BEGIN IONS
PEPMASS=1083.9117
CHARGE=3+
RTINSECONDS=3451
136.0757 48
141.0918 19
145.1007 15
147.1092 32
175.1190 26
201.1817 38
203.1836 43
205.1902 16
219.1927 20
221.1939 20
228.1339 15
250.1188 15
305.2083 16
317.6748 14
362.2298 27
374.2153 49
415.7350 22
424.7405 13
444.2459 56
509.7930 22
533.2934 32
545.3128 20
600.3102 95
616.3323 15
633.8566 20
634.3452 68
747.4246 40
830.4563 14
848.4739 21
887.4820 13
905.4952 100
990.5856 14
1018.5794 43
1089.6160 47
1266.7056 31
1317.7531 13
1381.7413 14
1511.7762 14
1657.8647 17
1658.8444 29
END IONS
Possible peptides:
  [+304.2054]-GGNTLTGLALNYIFEN[+0.9840]SFK[+304.2054]PEAGAR 98%
Elemental formula: C132[13C]14H229N37[15N]2O44; Calculated mass: 3248.7291 Da; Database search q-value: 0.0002; Order not fixed by the main ion series: G2-N3, L10-I13, F14-E15, S17-K19, P20-E21, A22-A24
Ion assignments:
mz,ion
136.0757,immonium Y
175.1190,y1
228.1339,int. LN
362.2298,b1
374.2153,y4
533.2934,b3
600.3102,y6
616.3323,b4-H2O
633.8566,y9++
634.3452,b4
747.4246,b5
830.4563,b6-H2O
848.4739,b6
887.4820,b7-H2O
905.4952,b7
990.5856,a8
1018.5794,b8
1089.6160,b9
1266.7056,y9
1381.7413,y10
1657.8647,y12

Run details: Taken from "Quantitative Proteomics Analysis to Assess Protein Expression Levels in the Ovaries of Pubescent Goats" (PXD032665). Taxon: Capra hircus. Experimental condition: strain: Anhui white goat; material: ovary; itraq mix: prepubertal and pubertal ovaries. Digested with trypsin. Mass spectrometer: Q Exactive HF.